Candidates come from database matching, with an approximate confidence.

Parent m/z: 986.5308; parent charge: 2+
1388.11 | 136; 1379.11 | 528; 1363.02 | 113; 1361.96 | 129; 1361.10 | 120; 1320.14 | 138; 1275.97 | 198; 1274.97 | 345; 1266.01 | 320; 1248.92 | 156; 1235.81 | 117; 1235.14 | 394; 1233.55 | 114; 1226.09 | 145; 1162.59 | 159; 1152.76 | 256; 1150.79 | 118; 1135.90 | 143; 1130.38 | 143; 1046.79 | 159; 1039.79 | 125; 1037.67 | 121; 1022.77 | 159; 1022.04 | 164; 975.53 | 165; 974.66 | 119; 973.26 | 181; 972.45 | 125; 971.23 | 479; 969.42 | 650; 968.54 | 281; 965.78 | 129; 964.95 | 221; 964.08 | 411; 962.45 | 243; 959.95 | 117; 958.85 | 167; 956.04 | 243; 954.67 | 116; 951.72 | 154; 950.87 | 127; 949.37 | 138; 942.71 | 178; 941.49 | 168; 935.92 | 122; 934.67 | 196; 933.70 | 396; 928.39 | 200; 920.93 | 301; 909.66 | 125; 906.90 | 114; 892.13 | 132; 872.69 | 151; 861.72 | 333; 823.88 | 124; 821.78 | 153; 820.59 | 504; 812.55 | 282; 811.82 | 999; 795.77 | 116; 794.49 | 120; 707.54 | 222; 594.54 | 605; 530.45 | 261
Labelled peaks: y5 594.54, y6 707.54, b8-H2O or y14 2+ 794.49, b8 812.55, y7 820.59, y7 iso1 821.78, y16 2+ 872.69, b9-NH3 909.66, y8 933.70, y8 iso1 934.67, b10-NH3 1022.77, b10 1039.79, y9 1046.79, b11 1152.76, b12-NH3 1248.92, b12 1266.01, y11 1274.97, y11 iso1 1275.97, b13-NH3 1361.96, b13-NH3 iso1 1363.02, b13 1379.11
Top candidate: IDGVEALNNILLIGM[Oxidation]TNR
Match confidence: secure
Runners-up: none
Mods: oxidation on M15 | Precursor error: +0.6 ppm | Explained intensity: 36% | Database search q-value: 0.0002 | Residues the ladder does not order: I1-D2, G3-L7, G14-R18

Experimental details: The sample analysed here came from Selaginella moellendorffii. Experimental condition: run type: fraction series; material: green tissue; extract: native protein extract, size exclusion chromatography; fraction: SEC fraction 04. enzyme=trypsin. The mass spectrometer was Orbitrap Fusion Lumos. Expect fragment mass errors of up to 0.5 m/z.